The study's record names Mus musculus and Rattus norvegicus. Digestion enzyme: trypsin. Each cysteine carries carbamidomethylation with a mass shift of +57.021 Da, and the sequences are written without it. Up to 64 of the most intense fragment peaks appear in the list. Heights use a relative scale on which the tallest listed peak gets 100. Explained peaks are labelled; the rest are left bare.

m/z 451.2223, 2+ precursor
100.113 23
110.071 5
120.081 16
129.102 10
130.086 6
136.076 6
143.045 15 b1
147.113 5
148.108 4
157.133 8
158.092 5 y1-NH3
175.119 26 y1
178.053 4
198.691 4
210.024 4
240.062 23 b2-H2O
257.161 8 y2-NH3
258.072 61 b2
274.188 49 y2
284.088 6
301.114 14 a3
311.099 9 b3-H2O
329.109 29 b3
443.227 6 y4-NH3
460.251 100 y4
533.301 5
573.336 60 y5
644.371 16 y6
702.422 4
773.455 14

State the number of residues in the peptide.
It contains 8 residues.

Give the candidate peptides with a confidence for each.
[Formyl]-NDAIGEVR
How sure: fairly confident
Close rivals: none in contention

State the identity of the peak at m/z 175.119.
m/z 175.119 = y1; the last residue (R), charge 1+.

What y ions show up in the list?
y1, y2, y4, y5 and y6.